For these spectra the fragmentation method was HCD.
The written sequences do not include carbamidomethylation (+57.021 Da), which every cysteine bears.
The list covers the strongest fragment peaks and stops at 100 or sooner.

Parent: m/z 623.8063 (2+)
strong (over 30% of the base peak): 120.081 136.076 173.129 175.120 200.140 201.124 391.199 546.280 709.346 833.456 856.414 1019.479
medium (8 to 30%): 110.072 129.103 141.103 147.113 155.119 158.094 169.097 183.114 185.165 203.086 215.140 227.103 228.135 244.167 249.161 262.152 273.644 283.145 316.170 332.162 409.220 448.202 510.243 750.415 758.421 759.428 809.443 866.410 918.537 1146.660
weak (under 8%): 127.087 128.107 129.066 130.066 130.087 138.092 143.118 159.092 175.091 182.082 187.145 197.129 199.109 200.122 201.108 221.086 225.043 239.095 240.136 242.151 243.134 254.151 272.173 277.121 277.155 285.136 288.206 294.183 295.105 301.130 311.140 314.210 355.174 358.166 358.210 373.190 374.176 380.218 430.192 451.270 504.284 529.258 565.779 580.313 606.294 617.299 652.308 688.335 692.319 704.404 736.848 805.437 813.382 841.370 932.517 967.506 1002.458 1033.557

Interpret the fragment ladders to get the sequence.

Neutral mass 1245.598 Da (precursor m/z 623.8063, 2+).

y ions in order from the C-terminus, measured from water plus a proton (19.018):
y1 175.120: +156.102 = R
y2 262.152: +87.032 = S
y3 409.220: +147.068 = F
y4 546.280: +137.060 = H
y5 709.346: +163.066 = Y
y6 856.414: +147.068 = F
y7 1019.479: +163.065 = Y
The whole peptide (MH+) lies 227.13 above the last y ion, matching a gap that could be A + R, or L/I + N, or Q + V

b series, N-terminal end first, starting from the mass of a proton (1.007):
b2 228.135: +227.128 = a gap that could be A + R, or L/I + N, or Q + V
b3 391.199: +163.064 = Y

Result: {227.128}YFYHFSR, incomplete where a mass is shown.

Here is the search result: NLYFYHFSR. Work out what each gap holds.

NL weighs 227.127, for the gap of 227.128.
The peptide's calculated mass is 1245.593 Da.

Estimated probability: 99%
Identified fragments: 110.072 (H immonium), 120.081 (F immonium), 136.076 (Y immonium), 158.094 (y1-NH3), 175.120 (y1), 200.140 (a2), 228.135 (b2), 249.161 (int(LY-CO)), 262.152 (y2), 273.644 (y4++), 277.155 (int(LY)), 283.145 (int(YF-CO)), 285.136 (int(HF)), 301.130 (int(YH)), 311.140 (int(YF)), 355.174 (y5++), 373.190 (b3-H2O), 374.176 (b3-NH3), 391.199 (b3), 409.220 (y3), 448.202 (int(FYH)), 510.243 (y7++), 529.258 (y4-NH3), 546.280 (y4), 692.319 (y5-NH3), 709.346 (y5), 856.414 (y6), 1002.458 (y7-NH3), 1019.479 (y7)